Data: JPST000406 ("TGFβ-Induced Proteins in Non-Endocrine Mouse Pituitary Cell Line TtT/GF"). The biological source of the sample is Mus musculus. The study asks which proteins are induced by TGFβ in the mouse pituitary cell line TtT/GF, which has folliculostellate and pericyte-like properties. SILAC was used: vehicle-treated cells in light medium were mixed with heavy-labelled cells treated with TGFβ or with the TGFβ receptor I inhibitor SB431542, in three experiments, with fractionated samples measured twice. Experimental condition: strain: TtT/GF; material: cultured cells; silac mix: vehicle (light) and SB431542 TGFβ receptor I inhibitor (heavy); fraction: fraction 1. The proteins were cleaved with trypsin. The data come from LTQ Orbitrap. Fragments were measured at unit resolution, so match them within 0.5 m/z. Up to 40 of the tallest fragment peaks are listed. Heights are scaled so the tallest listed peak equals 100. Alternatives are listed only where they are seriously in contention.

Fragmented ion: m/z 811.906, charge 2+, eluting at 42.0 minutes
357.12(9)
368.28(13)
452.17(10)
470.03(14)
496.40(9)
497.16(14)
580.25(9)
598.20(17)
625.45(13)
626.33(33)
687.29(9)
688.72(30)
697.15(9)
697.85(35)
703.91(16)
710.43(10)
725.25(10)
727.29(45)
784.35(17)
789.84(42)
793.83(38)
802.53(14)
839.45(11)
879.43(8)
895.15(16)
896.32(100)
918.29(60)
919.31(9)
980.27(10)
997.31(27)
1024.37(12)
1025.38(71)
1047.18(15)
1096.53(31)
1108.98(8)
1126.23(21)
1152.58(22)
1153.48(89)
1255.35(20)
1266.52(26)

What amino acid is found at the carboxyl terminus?
The residue is lysine (K).

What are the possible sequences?
VEQLGAEGNVEESQK[Label:13C(6)], probability 99%

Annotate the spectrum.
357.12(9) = b3
368.28(13) = y3
452.17(10) = b4-H2O
470.03(14) = b4
496.40(9) = n/a
497.16(14) = y4
580.25(9) = b6-H2O
598.20(17) = b6
625.45(13) = n/a
626.33(33) = y5
687.29(9) = n/a
688.72(30) = n/a
697.15(9) = n/a
697.85(35) = y13²⁺
703.91(16) = n/a
710.43(10) = n/a
725.25(10) = y6
727.29(45) = b7
784.35(17) = b8
789.84(42) = n/a
793.83(38) = n/a
802.53(14) = n/a
839.45(11) = y7
879.43(8) = n/a
895.15(16) = n/a
896.32(100) = y8
918.29(60) = n/a
919.31(9) = n/a
980.27(10) = b10-NH3
997.31(27) = b10
1024.37(12) = n/a
1025.38(71) = y9
1047.18(15) = n/a
1096.53(31) = y10
1108.98(8) = n/a
1126.23(21) = b11
1152.58(22) = n/a
1153.48(89) = y11
1255.35(20) = b12
1266.52(26) = y12